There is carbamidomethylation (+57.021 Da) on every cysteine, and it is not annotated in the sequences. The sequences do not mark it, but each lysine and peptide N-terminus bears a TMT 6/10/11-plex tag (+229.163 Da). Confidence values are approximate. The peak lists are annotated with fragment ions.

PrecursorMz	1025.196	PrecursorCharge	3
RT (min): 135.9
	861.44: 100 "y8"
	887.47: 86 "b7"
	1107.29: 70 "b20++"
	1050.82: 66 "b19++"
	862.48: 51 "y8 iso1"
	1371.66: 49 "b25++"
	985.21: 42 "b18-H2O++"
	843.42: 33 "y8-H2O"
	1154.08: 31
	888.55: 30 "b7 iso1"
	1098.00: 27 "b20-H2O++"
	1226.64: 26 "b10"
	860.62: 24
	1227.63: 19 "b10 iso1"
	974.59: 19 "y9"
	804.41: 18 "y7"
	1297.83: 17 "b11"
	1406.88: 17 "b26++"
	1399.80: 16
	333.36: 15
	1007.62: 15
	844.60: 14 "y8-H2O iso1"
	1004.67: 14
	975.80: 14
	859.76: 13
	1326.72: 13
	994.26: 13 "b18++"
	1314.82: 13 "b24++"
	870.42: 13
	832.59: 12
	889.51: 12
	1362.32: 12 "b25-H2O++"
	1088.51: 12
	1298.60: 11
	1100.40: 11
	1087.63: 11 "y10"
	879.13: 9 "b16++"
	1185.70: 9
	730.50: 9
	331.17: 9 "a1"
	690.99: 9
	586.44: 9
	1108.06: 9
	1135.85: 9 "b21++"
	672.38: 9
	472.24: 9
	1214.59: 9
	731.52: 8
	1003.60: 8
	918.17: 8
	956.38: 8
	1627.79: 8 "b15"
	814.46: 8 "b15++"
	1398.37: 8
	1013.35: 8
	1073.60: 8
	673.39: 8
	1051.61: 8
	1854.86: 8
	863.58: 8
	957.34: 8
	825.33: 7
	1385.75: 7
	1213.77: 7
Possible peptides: {"EVGGSEVPEIATGTAETEILGTQEIASR": 0.90}
Theoretical neutral mass: 3072.5666 Da
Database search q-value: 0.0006
Precursor neutral mass: 3072.566 Da
Order taken from the database: E1-V7, P8-I10, T12-A15, T17-E18, T22-E24, S27-R28

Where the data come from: The sample was taken from Homo sapiens. Proximity-labeling proteomics compared the interaction partners of the closely related G protein subunits Gαi1 and Gαi2 to explain why Gαi1 engages targets such as PDZ-RhoGEF more strongly. Labeled proteins were digested on bead, multiplexed with TMT 11-plex and fractionated, so each run mixes all conditions. The digestion used trypsin. Instrument: Orbitrap Fusion; fragmentation: CID. Fragment m/z values are accurate only to about 0.5.